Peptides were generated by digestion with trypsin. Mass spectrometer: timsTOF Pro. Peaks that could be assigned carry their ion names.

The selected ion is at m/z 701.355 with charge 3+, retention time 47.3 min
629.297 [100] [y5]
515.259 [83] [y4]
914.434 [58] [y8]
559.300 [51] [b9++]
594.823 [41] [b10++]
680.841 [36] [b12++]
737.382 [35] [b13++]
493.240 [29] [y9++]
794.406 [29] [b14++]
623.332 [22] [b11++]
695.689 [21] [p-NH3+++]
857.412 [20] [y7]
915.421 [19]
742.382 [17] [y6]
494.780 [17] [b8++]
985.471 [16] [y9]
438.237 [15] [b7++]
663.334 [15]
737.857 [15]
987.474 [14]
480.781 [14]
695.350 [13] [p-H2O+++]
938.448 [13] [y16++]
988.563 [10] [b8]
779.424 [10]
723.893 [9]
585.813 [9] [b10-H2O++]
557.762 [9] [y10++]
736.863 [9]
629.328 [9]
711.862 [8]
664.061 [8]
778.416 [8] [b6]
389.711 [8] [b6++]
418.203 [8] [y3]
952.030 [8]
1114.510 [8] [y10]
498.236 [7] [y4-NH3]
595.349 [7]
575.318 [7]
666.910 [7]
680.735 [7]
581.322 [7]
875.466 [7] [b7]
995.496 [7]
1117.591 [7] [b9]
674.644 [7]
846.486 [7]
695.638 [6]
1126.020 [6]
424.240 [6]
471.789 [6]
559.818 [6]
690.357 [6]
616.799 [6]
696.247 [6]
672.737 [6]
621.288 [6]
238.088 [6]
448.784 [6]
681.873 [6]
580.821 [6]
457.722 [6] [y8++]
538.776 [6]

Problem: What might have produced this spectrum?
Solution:
1. ILKEM[Oxidation]FPIEAGDINPENR - 99%

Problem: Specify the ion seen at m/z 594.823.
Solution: m/z 594.823: b10++, the first 10 residues (ILKEMFPIEA), charge 2+.

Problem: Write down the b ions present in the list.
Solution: b6, b7, b8, b9, b10, b11, b12, b13 and b14.

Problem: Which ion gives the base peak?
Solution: The peak at m/z 629.297 comes from y5, that is, the last 5 residues (NPENR), charge 1+.

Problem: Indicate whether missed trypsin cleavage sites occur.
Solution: 1, C-terminal to K3.